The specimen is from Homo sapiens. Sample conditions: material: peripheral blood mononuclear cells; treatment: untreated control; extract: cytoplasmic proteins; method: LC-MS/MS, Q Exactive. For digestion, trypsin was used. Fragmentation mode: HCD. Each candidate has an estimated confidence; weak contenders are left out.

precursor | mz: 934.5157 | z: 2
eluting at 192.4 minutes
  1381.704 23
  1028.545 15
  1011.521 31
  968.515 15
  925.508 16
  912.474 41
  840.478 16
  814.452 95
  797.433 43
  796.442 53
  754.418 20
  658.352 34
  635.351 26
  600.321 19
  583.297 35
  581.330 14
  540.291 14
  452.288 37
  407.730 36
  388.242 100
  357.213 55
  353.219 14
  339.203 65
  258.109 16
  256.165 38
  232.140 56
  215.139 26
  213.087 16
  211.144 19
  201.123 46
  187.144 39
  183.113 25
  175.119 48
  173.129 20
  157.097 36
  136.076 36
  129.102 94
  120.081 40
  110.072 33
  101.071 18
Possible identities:
1. GVVTIEQIVDTLPDRGR (almost certain, 99%)
Mods: none
Monoisotopic mass: 1867.0163 Da
Error: +0.3 ppm
Share of listed intensity explained: 80%
From protein: Polyunsaturated fatty acid 5-lipoxygenase (ALOX5, P09917)
Protein positions: 581-597
Taxon: Homo sapiens
Neutral mass: 1867.017 Da
Order not shown by the fragments: G1-V2, I5-E6, Q7-I8, V9-D10, T11-L12, P13-D14
What each peak is: 175.119 (y1), 232.140 (y2), 388.242 (y3), 600.321 (y5), 814.452 (y7), 1028.545 (y9), 635.351 (y11(2+)), 157.097 (b2), 256.165 (b3), 357.213 (b4), 840.478 (b8), 583.297 (y5-17), 796.442 (y7-18), 797.433 (y7-17), 1011.521 (y9-17), 1381.704 (y12-17), 339.203 (b4-18), 452.288 (b5-18), 581.330 (b6-18), 129.102 (a2), 925.508 (parent-18(2+)), 173.129 (int. VT-28), 183.113 (int. VT-18), 187.144 (int. TI-28), 201.123 (int. VT), 211.144 (int. LP), 213.087 (int. PD), 215.139 (int. TI), 258.109 (int. EQ), 101.071 (Imm-Q)